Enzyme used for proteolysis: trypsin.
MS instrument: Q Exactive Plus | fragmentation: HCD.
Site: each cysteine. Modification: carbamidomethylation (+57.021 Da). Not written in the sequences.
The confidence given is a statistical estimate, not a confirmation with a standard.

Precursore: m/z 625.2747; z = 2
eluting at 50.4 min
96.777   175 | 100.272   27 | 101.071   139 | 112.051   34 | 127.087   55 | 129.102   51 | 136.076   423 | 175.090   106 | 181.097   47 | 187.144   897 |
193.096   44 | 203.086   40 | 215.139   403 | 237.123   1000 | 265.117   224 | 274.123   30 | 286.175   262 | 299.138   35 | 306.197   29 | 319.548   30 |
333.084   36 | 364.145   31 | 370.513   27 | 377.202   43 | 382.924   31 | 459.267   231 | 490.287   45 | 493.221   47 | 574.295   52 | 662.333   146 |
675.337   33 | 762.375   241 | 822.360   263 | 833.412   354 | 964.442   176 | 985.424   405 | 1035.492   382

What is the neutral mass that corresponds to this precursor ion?
With 1.00728 as the proton mass, (m/z − 1.00728) × 2 = 1248.535 Da.

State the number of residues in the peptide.
The peptide is 10 residues long.

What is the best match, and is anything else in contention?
{"TYYCGDITEK": "99%"}

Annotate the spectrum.
  129.102 y1-H2O
  136.076 imm. Y
  237.123 a2
  265.117 b2
  333.084 internal CGD
  377.202 y3
  490.287 y4
  493.221 y8²⁺
  662.333 y6
  822.360 y7
  985.424 y8
Looks chimeric with: TIAMASTDGVQR (2+), giving b2 215.139, b3 286.175, y4 459.267, y5 574.295, y6 675.337, y7 762.375, y8 833.412, y9 964.442, y10 1035.492